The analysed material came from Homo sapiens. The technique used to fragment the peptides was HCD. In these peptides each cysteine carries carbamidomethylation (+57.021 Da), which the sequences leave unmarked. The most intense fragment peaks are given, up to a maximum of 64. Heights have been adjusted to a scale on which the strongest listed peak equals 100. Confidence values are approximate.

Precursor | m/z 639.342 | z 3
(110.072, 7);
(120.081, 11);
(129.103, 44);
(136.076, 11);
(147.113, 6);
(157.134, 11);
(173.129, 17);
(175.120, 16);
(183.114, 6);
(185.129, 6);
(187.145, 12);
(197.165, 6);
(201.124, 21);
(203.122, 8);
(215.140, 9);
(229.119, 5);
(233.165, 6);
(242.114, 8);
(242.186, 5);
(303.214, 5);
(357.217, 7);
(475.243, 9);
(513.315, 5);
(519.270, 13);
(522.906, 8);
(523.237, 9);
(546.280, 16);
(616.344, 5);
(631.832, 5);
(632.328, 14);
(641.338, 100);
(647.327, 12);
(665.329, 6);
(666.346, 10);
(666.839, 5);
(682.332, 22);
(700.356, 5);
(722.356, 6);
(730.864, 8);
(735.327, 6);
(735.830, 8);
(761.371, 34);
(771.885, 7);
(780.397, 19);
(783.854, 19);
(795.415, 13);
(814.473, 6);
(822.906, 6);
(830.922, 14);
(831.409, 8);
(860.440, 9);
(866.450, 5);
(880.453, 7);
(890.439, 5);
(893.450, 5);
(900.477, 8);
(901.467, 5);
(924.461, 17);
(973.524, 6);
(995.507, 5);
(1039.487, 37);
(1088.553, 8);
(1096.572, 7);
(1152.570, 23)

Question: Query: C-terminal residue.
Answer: It is arginine (R).

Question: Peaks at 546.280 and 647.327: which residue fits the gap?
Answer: Gap of 101.047 observed, consistent with residue mass 101.048 for threonine (T).

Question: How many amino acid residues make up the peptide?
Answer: The peptide has 16 residues.

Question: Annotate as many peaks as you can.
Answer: y6 = 761.371 | y13++ = 780.397 | y1 = 175.120 | y4 = 546.280 | y14++ = 830.922 | y5 = 647.327 | y11++ = 666.346 | y7 = 860.440 | y3 = 475.243 | y12++ = 730.864 | y9 = 1088.553 | y15++ = 880.453 | KDL internal = 357.217 | y13-NH3++ = 771.885 | y12-NH3++ = 722.356 | y8 = 973.524

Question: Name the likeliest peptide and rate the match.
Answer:
  RVTVEDKDLVNTANWR | probable, 90%

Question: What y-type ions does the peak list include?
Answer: y1, y3, y4, y5, y6, y7, y8, y9, y11, y12, y13, y14 and y15.